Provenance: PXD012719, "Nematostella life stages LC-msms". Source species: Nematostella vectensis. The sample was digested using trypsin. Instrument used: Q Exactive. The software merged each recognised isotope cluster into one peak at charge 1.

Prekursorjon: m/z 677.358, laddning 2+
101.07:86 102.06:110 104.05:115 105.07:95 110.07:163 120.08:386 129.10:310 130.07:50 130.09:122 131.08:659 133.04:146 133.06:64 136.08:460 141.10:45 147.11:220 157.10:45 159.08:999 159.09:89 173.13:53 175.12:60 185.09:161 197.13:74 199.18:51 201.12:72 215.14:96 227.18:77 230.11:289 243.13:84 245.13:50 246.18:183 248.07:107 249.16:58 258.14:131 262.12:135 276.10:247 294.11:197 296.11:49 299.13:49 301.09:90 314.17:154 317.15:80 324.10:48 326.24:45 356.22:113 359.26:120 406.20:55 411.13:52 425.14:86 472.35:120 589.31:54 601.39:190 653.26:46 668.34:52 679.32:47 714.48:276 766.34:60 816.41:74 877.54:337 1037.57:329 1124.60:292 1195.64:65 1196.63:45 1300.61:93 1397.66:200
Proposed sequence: SAASC[+57.0215]YIELIVK
Posterior probability: 99%
Calculated mass: 1352.7010 Da
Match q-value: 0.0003
Taxon: Nematostella vectensis
Stretches of unproven order: S1-A2
Fragment matches: 102.06 [Imm-E], 129.10 [y1-H2O+], 130.09 [y1-NH3+], 131.08 [a2+], 133.04 [Imm-C(cam)], 136.08 [Imm-Y], 147.11 [y1+], 159.08 [b2+], 199.18 [LI-CO internal], 215.14 [IE-CO internal], 227.18 [LI internal], 230.11 [b3+], 243.13 [IE internal], 246.18 [y2+], 248.07 [SC[+57.0215] internal], 296.11 [C[+57.0215]Y-CO internal], 299.13 [b4-H2O+], 317.15 [b4+], 324.10 [C[+57.0215]Y internal], 326.24 [LIV internal], 356.22 [IEL internal], 359.26 [y3+], 406.20 [YIE internal], 411.13 [SC[+57.0215]Y internal], 472.35 [y4+], 589.31 [y10-H2O++], 601.39 [y5+], 714.48 [y6+], 877.54 [y7+], 1037.57 [y8+], 1124.60 [y9+], 1195.64 [y10+]